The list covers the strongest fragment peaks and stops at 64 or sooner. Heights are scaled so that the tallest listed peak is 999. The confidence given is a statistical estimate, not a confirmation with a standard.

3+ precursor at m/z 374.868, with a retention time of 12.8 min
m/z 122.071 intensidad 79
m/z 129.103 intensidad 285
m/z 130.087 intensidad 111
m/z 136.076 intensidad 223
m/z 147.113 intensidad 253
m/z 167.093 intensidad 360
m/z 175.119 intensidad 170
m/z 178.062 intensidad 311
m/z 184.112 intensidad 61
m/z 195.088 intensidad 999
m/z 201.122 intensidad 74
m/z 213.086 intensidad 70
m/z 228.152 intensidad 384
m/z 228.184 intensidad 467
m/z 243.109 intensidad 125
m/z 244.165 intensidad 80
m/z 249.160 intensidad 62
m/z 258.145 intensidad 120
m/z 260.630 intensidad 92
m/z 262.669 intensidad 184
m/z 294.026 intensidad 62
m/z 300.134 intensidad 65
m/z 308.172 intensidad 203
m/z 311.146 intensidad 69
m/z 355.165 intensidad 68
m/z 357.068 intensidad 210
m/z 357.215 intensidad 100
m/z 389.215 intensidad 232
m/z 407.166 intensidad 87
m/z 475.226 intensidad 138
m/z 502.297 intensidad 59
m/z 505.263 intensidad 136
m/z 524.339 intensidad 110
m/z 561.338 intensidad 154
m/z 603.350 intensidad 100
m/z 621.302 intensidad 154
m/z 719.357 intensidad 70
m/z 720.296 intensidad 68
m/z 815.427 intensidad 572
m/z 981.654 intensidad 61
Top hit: LGHPDTLNQK (0.99)
Explained intensity: 33% | Backbone bonds with an ion: 6 of 9 | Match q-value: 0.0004 | Observed mass: 1121.582 Da | Stretches of unproven order: G2-H3, P4-D5, N8-Q9
What each peak is:
129.10,y1-18
130.09,y1-17
147.11,y1
258.15,y2-17
260.63,b5(2+)
308.17,b3
389.22,y3
407.17,internal-GHPD
502.30,y4
505.26,y9(2+)
603.35,y5
621.30,b6
815.43,y7

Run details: The sample analysed here came from Equus caballus. Paired proteomic comparison of seminal plasma and spermatozoa fractions obtained from the same ejaculates of adult stallions. The aim is to compare abundance-based functional specialization between the two semen compartments. Sample conditions: material: spermatozoa (semen pellet). Enzymatic digestion was performed using trypsin. Note that the data were acquired on Q Exactive HF with HCD fragmentation.